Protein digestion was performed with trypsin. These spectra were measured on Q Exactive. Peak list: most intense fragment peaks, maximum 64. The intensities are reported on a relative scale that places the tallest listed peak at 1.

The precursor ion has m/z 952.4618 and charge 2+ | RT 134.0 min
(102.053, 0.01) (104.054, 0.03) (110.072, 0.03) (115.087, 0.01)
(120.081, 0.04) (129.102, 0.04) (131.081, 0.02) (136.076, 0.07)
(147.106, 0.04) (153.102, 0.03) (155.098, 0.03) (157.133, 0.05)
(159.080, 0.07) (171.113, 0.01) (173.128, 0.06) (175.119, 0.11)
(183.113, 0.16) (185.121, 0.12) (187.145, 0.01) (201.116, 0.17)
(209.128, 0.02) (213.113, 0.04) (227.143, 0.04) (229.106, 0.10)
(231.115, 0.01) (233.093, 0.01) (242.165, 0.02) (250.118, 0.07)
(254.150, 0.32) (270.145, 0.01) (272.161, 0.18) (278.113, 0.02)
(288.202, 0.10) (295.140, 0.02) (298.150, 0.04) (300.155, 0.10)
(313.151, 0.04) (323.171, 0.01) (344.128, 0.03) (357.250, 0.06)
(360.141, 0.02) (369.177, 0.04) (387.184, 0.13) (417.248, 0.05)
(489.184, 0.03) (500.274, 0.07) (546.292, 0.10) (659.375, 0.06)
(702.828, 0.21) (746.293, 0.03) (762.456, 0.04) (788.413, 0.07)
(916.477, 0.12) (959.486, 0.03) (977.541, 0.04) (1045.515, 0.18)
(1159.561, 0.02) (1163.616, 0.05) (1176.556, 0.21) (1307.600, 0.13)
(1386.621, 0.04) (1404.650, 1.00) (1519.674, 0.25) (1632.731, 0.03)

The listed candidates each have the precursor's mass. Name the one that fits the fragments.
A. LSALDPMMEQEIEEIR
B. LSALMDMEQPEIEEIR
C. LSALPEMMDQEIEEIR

LSALDPMMEQEIEEIR, option A.

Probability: 0.99
Ion assignments: 175.119: y1 +R | 288.202: y2 +I | 417.248: y3 +E | 546.292: y4 +E | 659.375: y5 +I | 788.413: y6 +E | 916.477: y7 +Q | 1045.515: y8 +E | 1176.556: y9 +M | 1307.600: y10 +M | 1404.650: y11 +P | 702.828: y11++ | 1519.674: y12 +D | 272.161: b3 +LSA | 500.274: b5 +LD | 1386.621: y11-H2O | 183.113: b2-H2O | 254.150: b3-H2O | 173.128: a2 | 300.155: int(ALD) | 344.128: int(DPM) | 360.141: int(PMM) | 387.184: int(SALD) | 489.184: int(PMME) | 104.054: imm(M)